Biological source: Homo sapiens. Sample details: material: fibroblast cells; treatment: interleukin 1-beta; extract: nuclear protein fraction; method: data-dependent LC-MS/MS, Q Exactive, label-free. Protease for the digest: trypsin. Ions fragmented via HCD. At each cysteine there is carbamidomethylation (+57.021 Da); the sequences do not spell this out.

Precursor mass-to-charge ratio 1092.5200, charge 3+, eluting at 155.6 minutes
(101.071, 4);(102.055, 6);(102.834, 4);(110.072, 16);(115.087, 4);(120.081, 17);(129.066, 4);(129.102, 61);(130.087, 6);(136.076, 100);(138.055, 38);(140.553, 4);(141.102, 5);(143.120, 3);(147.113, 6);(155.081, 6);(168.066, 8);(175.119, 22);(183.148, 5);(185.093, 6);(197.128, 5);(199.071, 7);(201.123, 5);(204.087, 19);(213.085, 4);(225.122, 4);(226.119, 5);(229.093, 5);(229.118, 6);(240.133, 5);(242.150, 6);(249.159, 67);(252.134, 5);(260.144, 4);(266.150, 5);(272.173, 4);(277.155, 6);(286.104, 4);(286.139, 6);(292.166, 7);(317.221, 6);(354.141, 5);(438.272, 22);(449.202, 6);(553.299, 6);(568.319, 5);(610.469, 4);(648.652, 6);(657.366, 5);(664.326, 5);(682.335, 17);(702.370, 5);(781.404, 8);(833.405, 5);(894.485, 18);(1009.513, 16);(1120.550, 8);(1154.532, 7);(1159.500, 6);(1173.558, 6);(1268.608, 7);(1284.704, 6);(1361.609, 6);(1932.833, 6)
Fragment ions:
  147.11 y1
  438.27 y3
  553.30 y4
  682.34 y5
  781.40 y6
  894.49 y7
  1009.51 y8
  1268.61 y10
  277.16 b2
  449.20 b4
  1120.55 b10
  833.41 b15(2+)
  129.10 y1-18
  130.09 y1-17
  664.33 y5-18
  249.16 a2
  201.12 int. LD-28
  229.12 int. LD
  286.14 int. LDG
  292.17 int. YK
  101.07 imm Q
  102.06 imm E
  136.08 imm Y
Call: YLDGLTAERTSQNSELNN[Deamidated]MQDLVEDYKK (prob. 30%) / YLDGLTAERTSQN[Deamidated]SELNNMQDLVEDYKK (prob. 15%) / YLDGLTAERTSQNSELN[Deamidated]NMQDLVEDYKK (prob. 15%) / YLDGLTAERTSQ[Deamidated]NSELNNMQDLVEDYKK (prob. 10%)